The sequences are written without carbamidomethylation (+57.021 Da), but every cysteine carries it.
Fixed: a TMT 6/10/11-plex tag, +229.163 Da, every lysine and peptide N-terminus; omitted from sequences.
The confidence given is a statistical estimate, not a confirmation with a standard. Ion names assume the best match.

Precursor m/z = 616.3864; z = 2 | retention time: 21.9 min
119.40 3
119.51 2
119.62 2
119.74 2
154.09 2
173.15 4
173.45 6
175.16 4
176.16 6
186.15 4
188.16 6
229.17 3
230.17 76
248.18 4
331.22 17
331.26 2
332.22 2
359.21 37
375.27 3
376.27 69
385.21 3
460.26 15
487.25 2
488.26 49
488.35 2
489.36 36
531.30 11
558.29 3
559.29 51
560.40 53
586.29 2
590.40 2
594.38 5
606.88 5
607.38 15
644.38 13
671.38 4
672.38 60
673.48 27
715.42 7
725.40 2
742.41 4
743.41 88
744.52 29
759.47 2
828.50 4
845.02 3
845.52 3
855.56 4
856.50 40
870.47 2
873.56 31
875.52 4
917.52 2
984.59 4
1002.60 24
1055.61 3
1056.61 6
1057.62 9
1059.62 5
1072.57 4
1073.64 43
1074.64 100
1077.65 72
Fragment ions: {"y1 +K": 376.27, "y2 +I": 489.36, "y3 +A": 560.40, "y4 +L": 673.48, "y5 +A": 744.52, "y6 +E": 873.56, "b1 +E": 359.21, "b2 +E": 488.26, "b3 +A": 559.29, "b4 +L": 672.38, "b5 +A": 743.41, "b6 +I": 856.50, "b5-H2O": 725.40, "a1": 331.22, "a2": 460.26, "a3": 531.30, "a4": 644.38, "a5": 715.42, "a6": 828.50, "prec-H2O++": 607.38, "internal EALA": 385.21, "whole tag": 230.17}
Rank 1: EEALAIK [99%]
PTMs: only the fixed ones; Formula: C50[13C]8H100N10[15N]2O16; Calculated mass: 1230.7589 Da; Mass error: -0.6 ppm; Share of listed intensity explained: 66%; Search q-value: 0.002; Observed mass: 1230.758 Da

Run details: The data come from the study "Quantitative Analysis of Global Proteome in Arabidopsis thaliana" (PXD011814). Species: Arabidopsis thaliana. Liquid nitrogen grinding, urea lysis, TCA precipitation, trypsin digestion, TMT 6-plex labelling, high pH RP-HPLC into 18 fractions, nanoLC-MS/MS on Q Exactive with EASY-nLC 1000. Sample details: material: seedling. Peptides were generated by digestion with trypsin. Acquired on Q Exactive with HCD.